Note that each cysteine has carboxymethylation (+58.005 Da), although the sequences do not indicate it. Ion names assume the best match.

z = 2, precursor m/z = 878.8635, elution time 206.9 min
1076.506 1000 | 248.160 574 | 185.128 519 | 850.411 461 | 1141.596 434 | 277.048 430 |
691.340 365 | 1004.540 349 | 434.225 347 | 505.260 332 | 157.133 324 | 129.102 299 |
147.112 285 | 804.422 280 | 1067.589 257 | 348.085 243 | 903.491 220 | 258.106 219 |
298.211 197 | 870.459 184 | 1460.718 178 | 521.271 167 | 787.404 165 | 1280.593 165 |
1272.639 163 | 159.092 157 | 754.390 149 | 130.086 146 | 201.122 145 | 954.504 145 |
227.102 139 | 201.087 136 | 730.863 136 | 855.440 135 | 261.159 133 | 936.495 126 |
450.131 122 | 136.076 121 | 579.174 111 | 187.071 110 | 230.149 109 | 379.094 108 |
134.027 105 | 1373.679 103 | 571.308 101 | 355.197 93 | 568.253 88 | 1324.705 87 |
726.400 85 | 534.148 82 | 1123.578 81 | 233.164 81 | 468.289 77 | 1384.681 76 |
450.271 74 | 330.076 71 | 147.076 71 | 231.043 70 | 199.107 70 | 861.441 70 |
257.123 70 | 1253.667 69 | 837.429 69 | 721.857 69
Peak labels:
y1-H2O	129.102
y1-NH3	130.086
a1	134.027
y1	147.112
W immonium	159.092
y2-H2O	230.149
y2	248.160
int(AEG)	258.106
b2	277.048
b3-H2O	330.076
b3	348.085
y4	521.271
b5	534.148
y7	850.411
y9	1076.506
y11	1280.593
Sequence: CDAEGFPEPTMSWTK, probability 99%
Precursor error: +0.2 ppm; Share of listed intensity explained: 37%; Source protein: Neural cell adhesion molecule 1 (NCAM1, A0A2R8PJF0); Residues: 232-246; Protein's organism: Callithrix jacchus; Observed mass: 1755.712 Da; Cleavage: one end was not made by the enzyme; Order not fixed by the main ion series: C1-D2, P7-E8, P9-M11, S12-W13

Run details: Organisms in this study: Callithrix jacchus and Mus musculus. Conditions of this sample: health: normal; time: adult; extract: postsynaptic density fraction. Proteolysis was carried out with trypsin. Peptides were fragmented with HCD and the spectra were recorded on Q Exactive HF-X.